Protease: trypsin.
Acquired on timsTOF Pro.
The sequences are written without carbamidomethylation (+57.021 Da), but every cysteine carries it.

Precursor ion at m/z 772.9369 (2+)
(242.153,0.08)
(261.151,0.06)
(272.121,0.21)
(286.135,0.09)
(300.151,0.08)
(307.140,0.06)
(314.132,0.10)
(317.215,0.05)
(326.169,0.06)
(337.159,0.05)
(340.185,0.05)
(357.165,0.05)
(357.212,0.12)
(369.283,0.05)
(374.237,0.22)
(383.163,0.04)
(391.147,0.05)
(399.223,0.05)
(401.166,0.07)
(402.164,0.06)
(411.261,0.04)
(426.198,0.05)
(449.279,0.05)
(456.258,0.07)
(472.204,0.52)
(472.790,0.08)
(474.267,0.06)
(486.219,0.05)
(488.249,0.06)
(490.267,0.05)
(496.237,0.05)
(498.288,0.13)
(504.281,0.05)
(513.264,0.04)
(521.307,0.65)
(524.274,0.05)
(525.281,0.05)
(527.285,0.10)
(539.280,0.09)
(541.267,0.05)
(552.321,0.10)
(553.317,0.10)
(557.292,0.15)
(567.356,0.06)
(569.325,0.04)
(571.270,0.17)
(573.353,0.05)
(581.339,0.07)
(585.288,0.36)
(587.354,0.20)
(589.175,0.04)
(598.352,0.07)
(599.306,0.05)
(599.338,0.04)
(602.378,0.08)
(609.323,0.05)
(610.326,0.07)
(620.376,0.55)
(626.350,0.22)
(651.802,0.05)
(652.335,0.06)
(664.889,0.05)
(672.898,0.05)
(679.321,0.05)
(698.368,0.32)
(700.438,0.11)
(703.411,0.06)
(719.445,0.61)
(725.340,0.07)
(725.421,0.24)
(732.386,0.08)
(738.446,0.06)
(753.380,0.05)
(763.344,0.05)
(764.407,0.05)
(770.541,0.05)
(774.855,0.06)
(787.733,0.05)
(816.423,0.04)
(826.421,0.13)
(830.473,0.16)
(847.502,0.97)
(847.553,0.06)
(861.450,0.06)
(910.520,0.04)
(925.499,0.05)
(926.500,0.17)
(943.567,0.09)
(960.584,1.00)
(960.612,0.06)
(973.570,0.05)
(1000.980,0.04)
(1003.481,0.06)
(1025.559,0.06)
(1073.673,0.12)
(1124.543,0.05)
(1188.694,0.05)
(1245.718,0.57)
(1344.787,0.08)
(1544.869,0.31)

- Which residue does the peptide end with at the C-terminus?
  The residue is lysine (K).

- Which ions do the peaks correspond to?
  y2 = 261.151, int VGD = 272.121, b3 = 300.151, y3-NH3 = 357.212, y3 = 374.237, int GDIL = 399.223, int EVGD = 401.166, b5 = 472.204, int QVVF = 474.267, y4-NH3 = 504.281, y4 = 521.307, a6 = 557.292, b6 = 585.288, y5 = 620.376, y12^2 = 672.898, b7 = 698.368, y6 = 719.445, b8 = 826.421, y7-NH3 = 830.473, y7 = 847.502, b9 = 925.499, y8-NH3 = 943.567, y8 = 960.584, y9 = 1073.673, y10 = 1188.694, y11 = 1245.718, y12 = 1344.787, precursor = 1544.869

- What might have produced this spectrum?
  AEVGDILQVVFLNK (99%)

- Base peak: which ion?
  Ion y8 is the peak at m/z 960.584: the last 8 residues (LQVVFLNK), charge 1+.

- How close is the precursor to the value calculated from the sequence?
  Calculation gives m/z 772.9378, hence an error of -1.1 ppm.